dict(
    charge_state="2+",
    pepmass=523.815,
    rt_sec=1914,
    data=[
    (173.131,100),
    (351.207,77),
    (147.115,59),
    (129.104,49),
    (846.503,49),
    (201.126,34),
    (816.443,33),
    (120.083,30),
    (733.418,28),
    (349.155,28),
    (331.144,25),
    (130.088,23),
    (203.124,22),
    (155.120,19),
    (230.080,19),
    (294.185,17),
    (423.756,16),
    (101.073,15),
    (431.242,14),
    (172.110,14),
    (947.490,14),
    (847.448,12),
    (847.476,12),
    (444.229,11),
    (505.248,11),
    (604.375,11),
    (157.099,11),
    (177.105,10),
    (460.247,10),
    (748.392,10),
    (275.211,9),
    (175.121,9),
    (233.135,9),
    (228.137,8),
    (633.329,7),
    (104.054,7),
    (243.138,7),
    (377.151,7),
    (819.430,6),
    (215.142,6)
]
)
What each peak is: 147.12: y1 +K, 275.21: y2 +K, 604.38: y5 +ETV, 733.42: y6 +E, 846.50: y7 +I, 423.76: y7++, 201.13: b2 +SI, 129.10: y1-H2O, 130.09: y1-NH3, 173.13: a2
Possible sequences:
1. SIIEETVKK [firm]
Mods: none | Chemical formula: C46H83N11O16 | Bonds covered: 5 of 8 | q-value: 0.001 | Neutral mass: 1045.615 Da | Residues the ladder does not order: S1-I2, E5-V7
Likely also present: VGAATETELR, charge 2, m/z 523.78; its peaks: 157.10: b2, 175.12: y1, 228.14: b3, 748.39: y6, 819.43: y7, 947.49: y9

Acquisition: Experimental condition: material: bacterial cells; medium: meat simulation medium; time: exponential growth phase. Cleavage enzyme: trypsin. Acquired on Q Exactive HF-X with HCD.